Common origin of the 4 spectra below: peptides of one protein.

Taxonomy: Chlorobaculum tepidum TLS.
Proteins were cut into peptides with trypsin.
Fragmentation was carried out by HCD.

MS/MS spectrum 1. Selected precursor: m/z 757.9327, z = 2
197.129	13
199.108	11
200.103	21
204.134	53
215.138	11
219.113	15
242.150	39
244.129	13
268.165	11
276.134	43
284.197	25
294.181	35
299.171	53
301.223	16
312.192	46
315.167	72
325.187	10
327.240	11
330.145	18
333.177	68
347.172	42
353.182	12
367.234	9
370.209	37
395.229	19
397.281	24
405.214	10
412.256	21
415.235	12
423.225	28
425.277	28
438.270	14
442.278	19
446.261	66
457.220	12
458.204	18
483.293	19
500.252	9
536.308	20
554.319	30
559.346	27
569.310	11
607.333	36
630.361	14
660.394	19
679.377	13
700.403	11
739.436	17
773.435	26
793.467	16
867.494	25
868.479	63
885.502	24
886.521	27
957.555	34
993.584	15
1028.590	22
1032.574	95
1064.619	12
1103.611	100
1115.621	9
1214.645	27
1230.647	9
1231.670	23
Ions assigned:
197.129 → internal TL-H2O
199.108 → internal PT
200.103 → internal QA
204.134 → y2
215.138 → internal TL
219.113 → internal AF
242.150 → internal IQ
276.134 → internal FQ
284.197 → b3
294.181 → internal PTL-H2O
299.171 → internal GIQ
312.192 → internal PTL
315.167 → y3-H2O
333.177 → y3
347.172 → internal QAF
370.209 → internal GIQA
395.229 → b4-NH3
412.256 → b4
425.277 → internal PTLI
446.261 → y4
483.293 → b5
554.319 → internal PTLIE
559.346 → y5
607.333 → y11-H2O^2
630.361 → b6
660.394 → y6
739.436 → y7-H2O
867.494 → y8-H2O
868.479 → y8-NH3
885.502 → y8
1032.574 → y9
1103.611 → y10
1214.645 → y11-NH3
1231.670 → y11
Best match: LGIQAFQPTLIEGK (almost certain, 99%)

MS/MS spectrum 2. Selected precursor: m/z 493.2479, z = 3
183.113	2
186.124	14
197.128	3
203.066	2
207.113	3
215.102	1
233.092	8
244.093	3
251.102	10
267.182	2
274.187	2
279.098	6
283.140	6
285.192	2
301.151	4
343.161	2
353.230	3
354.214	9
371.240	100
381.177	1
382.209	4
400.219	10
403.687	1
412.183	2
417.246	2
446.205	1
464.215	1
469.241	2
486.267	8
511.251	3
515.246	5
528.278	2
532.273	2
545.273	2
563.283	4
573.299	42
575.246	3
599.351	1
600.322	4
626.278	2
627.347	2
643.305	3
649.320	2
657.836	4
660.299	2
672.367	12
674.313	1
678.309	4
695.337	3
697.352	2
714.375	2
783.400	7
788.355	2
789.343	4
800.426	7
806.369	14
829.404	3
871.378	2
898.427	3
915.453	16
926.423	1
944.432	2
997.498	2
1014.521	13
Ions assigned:
186.124 → y3^2
197.128 → internal PV
203.066 → internal SD
215.102 → internal VD
244.093 → internal DQ
251.102 → a2
274.187 → y2
279.098 → b2
285.192 → internal GKV
301.151 → internal DGK
343.161 → internal VDQ
353.230 → y3-H2O
354.214 → y3-NH3
371.240 → y3
400.219 → internal DGKV
403.687 → b7^2
446.205 → b4-H2O
464.215 → b4
469.241 → y4-NH3
486.267 → y4
545.273 → b5-H2O
563.283 → b5
573.299 → y5
600.322 → y11^2
643.305 → b12-H2O^2
649.320 → y12-NH3^2
657.836 → y12^2
660.299 → b6-H2O
672.367 → y6
678.309 → b6
783.400 → y7-NH3
788.355 → b7-H2O
789.343 → b7-NH3
800.426 → y7
806.369 → b7
898.427 → y8-NH3
915.453 → y8
997.498 → y9-NH3
1014.521 → y9
Best match: YDGKVDQVSDPVR (almost certain, 99%)

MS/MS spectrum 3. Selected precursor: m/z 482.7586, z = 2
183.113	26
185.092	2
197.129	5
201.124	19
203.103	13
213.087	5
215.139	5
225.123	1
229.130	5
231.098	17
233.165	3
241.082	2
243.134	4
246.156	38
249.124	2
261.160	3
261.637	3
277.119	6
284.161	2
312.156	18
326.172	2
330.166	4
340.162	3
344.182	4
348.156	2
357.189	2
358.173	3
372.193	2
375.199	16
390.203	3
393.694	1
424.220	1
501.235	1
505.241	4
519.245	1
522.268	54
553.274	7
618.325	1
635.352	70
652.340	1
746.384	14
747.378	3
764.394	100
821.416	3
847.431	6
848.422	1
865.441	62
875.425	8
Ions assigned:
183.113 → b2-H2O
201.124 → b2
203.103 → internal TE-CO
213.087 → internal TE-H2O
215.139 → internal EL-CO
225.123 → internal EL-H2O
229.130 → y2-NH3
231.098 → internal TE
233.165 → internal LF-CO
243.134 → internal EL
246.156 → y2
249.124 → internal FE-CO
261.160 → internal LF
261.637 → y4^2
277.119 → internal FE
312.156 → b3-H2O
326.172 → internal TEL-H2O
330.166 → b3
344.182 → internal TEL
348.156 → internal FEA
357.189 → y3-H2O
358.173 → y3-NH3
372.193 → internal ELF-H2O
375.199 → y3
390.203 → internal ELF
424.220 → y7-H2O^2
505.241 → y4-NH3
519.245 → internal ELFE
522.268 → y4
618.325 → y5-NH3
635.352 → y5
746.384 → y6-H2O
764.394 → y6
847.431 → y7-H2O
848.422 → y7-NH3
865.441 → y7
Best match: VTELFEAR (almost certain, 99%)

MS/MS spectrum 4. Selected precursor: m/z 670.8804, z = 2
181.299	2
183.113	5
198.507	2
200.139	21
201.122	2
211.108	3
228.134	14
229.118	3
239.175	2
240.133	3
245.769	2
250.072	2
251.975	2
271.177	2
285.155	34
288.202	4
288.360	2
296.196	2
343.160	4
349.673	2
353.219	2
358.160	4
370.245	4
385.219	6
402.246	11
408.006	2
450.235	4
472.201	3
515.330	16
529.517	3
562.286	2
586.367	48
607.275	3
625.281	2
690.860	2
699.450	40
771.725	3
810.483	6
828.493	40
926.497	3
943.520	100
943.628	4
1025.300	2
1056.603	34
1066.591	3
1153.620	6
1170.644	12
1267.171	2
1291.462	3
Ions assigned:
200.139 → internal LN-CO
201.122 → internal LD-CO
228.134 → internal LN
229.118 → internal LD
271.177 → y2-NH3
285.155 → b3
288.202 → y2
343.160 → internal NLD
358.160 → internal LDE
385.219 → y3-NH3
402.246 → y3
472.201 → internal NLDE
515.330 → y4
586.367 → y5
625.281 → b6-NH3
699.450 → y6
810.483 → y7-H2O
828.493 → y7
926.497 → y8-NH3
943.520 → y8
1056.603 → y9
1153.620 → y10-NH3
1170.644 → y10
Best match: GLNLDEIALNLR (almost certain, 99%)

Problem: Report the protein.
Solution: DNA-directed RNA polymerase subunit beta' (rpoC, Q8KG14).

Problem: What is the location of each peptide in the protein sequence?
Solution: GLNLDEIALNLR (202-213), LGIQAFQPTLIEGK (471-484), YDGKVDQVSDPVR (591-603), VTELFEAR (1199-1206).

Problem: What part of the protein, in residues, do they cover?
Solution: Out of 1490 residues, 47; that is 3%.